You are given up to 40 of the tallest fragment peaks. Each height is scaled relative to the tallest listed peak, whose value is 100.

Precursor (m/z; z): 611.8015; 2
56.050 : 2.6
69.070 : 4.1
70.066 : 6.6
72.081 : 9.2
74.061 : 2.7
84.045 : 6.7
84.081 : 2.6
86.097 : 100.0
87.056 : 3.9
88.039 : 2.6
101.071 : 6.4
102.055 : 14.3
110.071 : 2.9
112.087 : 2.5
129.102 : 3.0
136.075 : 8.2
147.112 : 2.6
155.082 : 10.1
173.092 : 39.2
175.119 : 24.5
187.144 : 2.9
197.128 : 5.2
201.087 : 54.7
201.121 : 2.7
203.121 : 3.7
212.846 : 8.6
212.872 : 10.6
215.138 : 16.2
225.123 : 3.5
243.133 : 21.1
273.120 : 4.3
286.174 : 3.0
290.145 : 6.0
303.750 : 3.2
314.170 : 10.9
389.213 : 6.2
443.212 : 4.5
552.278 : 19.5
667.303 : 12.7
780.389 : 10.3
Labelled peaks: 72.081 imm. V | 84.045 imm. E-H2O | 86.097 imm. L/I | 88.039 imm. D | 102.055 imm. E | 112.087 imm. R-NH3 | 136.075 imm. Y | 173.092 a2 | 175.119 y1 | 201.087 b2 | 215.138 int. EI-CO | 225.123 int. EI-H2O | 243.133 int. EI | 273.120 y2-NH3 | 286.174 a3 | 290.145 y2 | 314.170 b3 | 389.213 y3 | 443.212 b4 | 552.278 y4 | 667.303 y5 | 780.389 y6
Candidate peptides:
1) AEIELDYVDR [0.99]
Share of listed intensity explained: 82% | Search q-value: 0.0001 | Neutral mass: 1221.588 Da

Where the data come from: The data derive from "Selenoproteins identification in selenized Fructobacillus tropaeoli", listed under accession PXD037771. This sample is of Fructobacillus tropaeoli origin. Sample conditions: strain: CRL 2034; material: cell-free extract; medium: MRSf; time: 24 h growth; extract: size-exclusion chromatography selenium peak fraction, trypsin digest. The protease used was trypsin. The instrument in this experiment was Q Exactive HF; ions were fragmented by HCD.